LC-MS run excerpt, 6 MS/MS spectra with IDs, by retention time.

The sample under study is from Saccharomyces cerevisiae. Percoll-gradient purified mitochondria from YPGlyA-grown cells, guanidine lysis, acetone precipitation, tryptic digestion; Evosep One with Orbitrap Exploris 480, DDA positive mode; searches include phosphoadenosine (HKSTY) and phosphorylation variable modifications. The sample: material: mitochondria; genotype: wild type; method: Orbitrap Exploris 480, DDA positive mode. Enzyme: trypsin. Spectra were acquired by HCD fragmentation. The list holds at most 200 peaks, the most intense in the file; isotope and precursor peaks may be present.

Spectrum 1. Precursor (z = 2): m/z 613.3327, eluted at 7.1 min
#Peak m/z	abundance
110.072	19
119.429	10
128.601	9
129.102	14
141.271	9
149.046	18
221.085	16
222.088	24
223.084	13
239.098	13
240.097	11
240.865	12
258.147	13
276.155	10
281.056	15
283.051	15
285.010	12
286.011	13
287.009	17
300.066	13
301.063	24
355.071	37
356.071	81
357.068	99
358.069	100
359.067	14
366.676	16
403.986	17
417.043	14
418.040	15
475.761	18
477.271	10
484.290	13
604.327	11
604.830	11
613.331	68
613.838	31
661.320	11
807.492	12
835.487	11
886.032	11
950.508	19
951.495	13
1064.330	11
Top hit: RVIDHTLDEK (highly likely, 90%)
Monoisotopic mass: 1224.6463 Da
Share of listed intensity explained: 27%
From protein: Succinate dehydrogenase [ubiquinone] flavoprotein subunit, mitochondrial (SDH1, Q00711)
Protein's organism: Saccharomyces cerevisiae
Residues whose order the peaks leave open: R1-D4, H5-L7, E9-K10
Fragment ions:
  110.072 immonium H
  129.102 y1-H2O+
  258.147 y2-H2O+
  276.155 y2+
  475.761 b8++
  484.290 b4+
  604.327 parent-H2O++
  604.830 parent-NH3++
  613.331 parent++
  613.838 parent++ iso1
  807.492 a7+
  835.487 b7+
  950.508 b8+

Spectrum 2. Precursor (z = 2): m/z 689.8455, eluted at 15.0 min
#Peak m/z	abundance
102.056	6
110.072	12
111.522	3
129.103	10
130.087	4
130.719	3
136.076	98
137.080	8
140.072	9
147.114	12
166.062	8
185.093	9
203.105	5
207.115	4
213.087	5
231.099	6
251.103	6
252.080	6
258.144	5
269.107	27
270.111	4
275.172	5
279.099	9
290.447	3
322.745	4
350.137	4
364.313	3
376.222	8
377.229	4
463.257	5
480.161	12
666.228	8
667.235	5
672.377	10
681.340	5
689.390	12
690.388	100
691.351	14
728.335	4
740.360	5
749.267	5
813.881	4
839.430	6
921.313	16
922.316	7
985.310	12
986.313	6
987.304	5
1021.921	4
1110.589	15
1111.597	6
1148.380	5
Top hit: MHSAIVNYSTQK (almost certain, 99%)
Monoisotopic mass: 1377.6711 Da
Share of listed intensity explained: 44%
From protein: Carnitine O-acetyltransferase, mitochondrial (CAT2, P32796)
Protein's organism: Saccharomyces cerevisiae
Residues whose order the peaks leave open: M1-H2, S3-I5, N7-Y8
Fragment ions:
  110.072 immonium H
  129.103 y1-H2O+
  130.087 y1-NH3+
  136.076 immonium Y
  137.080 immonium Y iso1
  147.114 y1+
  251.103 int YS
  258.144 y2-NH3+
  269.107 b2+
  270.111 b2+ iso1
  275.172 y2+
  376.222 y3+
  377.229 y3+ iso1
  463.257 y4+
  681.340 parent-NH3++
  740.360 y6+
  839.430 y7+
  1110.589 y10+
  1111.597 y10+ iso1

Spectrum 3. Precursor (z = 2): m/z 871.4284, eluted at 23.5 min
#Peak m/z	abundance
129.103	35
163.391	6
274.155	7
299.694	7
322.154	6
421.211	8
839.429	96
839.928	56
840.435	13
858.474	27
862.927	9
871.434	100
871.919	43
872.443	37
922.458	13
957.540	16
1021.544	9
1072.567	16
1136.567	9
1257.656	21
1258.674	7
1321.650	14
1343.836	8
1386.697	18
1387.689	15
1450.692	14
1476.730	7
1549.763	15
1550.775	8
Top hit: KYEGQDVSTGEIIM[Oxidation]R (highly likely, 90%)
Monoisotopic mass: 1740.8353 Da
Share of listed intensity explained: 73%
From protein: Large ribosomal subunit protein bL27m (MRP7, P12687)
Protein's organism: Saccharomyces cerevisiae
Residues whose order the peaks leave open: K1-Y2, G4-Q5, V7-I13, M14-R15
Fragment ions:
  274.155 b2-H2O+
  322.154 y2+
  421.211 b3+
  839.429 parent-CH4SO++
  839.928 parent-CH4SO++ iso1
  840.435 parent-CH4SO++ iso2
  858.474 y8-CH4SO+
  871.434 parent++
  957.540 y9-CH4SO+
  1021.544 y9+
  1072.567 y10-CH4SO+
  1136.567 y10+
  1257.656 y12-CH4SO+
  1321.650 y12+
  1386.697 y13-CH4SO+
  1387.689 y13-CH4SO+ iso1
  1450.692 y13+
  1549.763 y14-CH4SO+
  1550.775 y14-CH4SO+ iso1

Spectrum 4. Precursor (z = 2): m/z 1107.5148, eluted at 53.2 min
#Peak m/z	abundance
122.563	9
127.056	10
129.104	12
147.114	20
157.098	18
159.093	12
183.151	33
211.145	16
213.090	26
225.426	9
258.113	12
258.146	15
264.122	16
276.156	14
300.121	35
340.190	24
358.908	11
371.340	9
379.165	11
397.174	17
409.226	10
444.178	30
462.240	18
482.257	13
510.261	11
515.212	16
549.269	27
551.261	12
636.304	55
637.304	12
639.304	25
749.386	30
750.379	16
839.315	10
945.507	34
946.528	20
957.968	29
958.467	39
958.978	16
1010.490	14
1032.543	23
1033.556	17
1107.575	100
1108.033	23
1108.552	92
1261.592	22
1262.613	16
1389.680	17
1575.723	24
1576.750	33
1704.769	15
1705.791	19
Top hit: SPDPIEGEQNDSPVLSSWEK (almost certain, 99%)
Monoisotopic mass: 2213.0124 Da
Share of listed intensity explained: 58%
From protein: PUP1 protein homolog (YIL077C, P40508)
Protein's organism: Saccharomyces cerevisiae
Residues whose order the peaks leave open: S1-D3, G7-E8, N10-D11, P13-V14
Fragment ions:
  129.104 y1-H2O+
  147.114 y1+
  157.098 a2+
  159.093 immonium W
  183.151 int PI-CO
  211.145 int PI
  213.090 int PD
  258.146 y2-H2O+
  276.156 y2+
  300.121 b3+
  340.190 int PIE
  379.165 b4-H2O+
  397.174 b4+
  444.178 int EGEQ
  462.240 y3+
  510.261 b5+
  549.269 y4+
  636.304 y5+
  637.304 y5+ iso1
  639.304 b6+
  749.386 y6+
  945.507 y8+
  957.968 y17++
  958.467 y17++ iso1
  1032.543 y9+
  1033.556 y9+ iso1
  1261.592 y11+
  1389.680 y12+
  1575.723 y14+
  1704.769 y15+

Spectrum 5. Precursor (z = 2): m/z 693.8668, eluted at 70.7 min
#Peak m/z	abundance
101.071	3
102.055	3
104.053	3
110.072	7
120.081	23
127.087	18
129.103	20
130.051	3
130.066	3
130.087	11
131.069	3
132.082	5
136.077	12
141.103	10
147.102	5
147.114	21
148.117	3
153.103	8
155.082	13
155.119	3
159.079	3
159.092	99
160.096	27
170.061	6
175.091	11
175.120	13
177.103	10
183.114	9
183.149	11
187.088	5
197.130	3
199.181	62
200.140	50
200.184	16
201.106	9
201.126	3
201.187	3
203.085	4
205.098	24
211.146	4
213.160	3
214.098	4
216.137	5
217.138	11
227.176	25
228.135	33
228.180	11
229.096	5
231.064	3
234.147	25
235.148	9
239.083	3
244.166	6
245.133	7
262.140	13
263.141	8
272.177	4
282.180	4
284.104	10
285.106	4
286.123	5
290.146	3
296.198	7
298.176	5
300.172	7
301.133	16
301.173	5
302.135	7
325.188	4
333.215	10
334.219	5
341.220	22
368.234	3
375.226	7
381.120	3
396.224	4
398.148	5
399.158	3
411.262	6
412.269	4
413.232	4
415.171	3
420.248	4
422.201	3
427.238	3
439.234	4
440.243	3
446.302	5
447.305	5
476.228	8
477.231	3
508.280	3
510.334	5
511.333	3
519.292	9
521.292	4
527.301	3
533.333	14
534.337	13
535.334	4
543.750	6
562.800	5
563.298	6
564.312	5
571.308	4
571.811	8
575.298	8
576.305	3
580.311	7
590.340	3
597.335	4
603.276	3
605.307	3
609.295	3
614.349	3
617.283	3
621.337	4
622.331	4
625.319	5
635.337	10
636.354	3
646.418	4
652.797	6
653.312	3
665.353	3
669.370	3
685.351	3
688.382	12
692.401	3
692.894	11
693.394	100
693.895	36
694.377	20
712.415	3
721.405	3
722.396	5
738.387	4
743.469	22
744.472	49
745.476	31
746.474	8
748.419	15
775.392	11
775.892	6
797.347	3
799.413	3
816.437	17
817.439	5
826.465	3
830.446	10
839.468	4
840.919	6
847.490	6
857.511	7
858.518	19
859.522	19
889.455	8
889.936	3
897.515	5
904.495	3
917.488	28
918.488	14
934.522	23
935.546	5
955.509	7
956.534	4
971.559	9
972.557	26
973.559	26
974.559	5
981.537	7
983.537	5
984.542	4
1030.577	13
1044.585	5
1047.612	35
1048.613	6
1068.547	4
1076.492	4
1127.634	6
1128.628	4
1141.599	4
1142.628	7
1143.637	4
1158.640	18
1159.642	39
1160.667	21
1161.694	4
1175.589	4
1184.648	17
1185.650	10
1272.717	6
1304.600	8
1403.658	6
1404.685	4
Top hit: AMGPLTQLVWDR (almost certain, 99%)
Monoisotopic mass: 1385.7126 Da
Share of listed intensity explained: 16%
From protein: Citrate synthase 3, mitochondrial (CIT3, P43635)
Protein's organism: Saccharomyces cerevisiae
Residues whose order the peaks leave open: A1-M2
Fragment ions:
  101.071 immonium Q
  104.053 immonium M
  159.092 immonium W
  160.096 immonium W iso1
  175.091 a2+
  175.120 y1+
  203.085 b2+
  290.146 y2+
  476.228 y3+
  477.231 y3+ iso1
  564.312 y9++
  575.298 y4+
  576.305 y4+ iso1
  685.351 parent-NH3++
  688.382 y5+
  799.413 y6-NH3+
  816.437 y6+
  817.439 y6+ iso1
  917.488 y7+
  918.488 y7+ iso1
  1030.577 y8+
  1127.634 y9+
  1128.628 y9+ iso1
  1184.648 y10+
  1185.650 y10+ iso1
Likely also present: ILWNNPISLVSK, 2+, precursor 692.40. Ions: y1+ 147.114, b2+ 227.176, y2+ 234.147, y3+ 333.215, y4+ 446.302, b4+ 527.301, y5+ 533.333, y6+ 646.418, y7+ 743.469, y8+ 857.511, y9+ 971.559

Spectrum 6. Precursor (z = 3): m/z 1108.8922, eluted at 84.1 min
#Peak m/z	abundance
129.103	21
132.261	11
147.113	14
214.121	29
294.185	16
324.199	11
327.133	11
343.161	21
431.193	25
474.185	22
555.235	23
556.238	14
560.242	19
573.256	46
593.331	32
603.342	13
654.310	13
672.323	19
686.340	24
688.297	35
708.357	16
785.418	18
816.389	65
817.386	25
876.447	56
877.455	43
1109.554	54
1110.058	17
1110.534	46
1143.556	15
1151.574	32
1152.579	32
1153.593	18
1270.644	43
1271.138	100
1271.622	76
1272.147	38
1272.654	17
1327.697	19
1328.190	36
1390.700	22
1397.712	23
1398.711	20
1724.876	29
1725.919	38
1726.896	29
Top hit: VNETEVLPGFEEQKPMVFVGAFPADGIEFK (highly likely, 90%)
Monoisotopic mass: 3323.6424 Da
Share of listed intensity explained: 55%
From protein: Translation factor GUF1, mitochondrial (GUF1, P46943)
Protein's organism: Saccharomyces cerevisiae
Residues whose order the peaks leave open: V1-N2, T4-E5, P8-K14, P15-V17, F18-V19, G20-F22, P23-A24, G26-E28
Fragment ions:
  129.103 y1-H2O+
  147.113 y1+
  214.121 b2+
  294.185 y2+
  343.161 b3+
  431.193 int PGFE
  474.185 int NETE
  555.235 b5-H2O+
  556.238 b5-H2O+ iso1
  573.256 b5+
  593.331 y5+
  654.310 b6-H2O+
  672.323 b6+
  688.297 int PGFEEQ
  708.357 y6+
  876.447 y8+
  877.455 y8+ iso1
  1151.574 y11+
  1152.579 y11+ iso1
  1153.593 y11+ iso2
  1270.644 y23++
  1271.138 y23++ iso1
  1397.712 y13+
  1398.711 y13+ iso1
  1724.876 y16+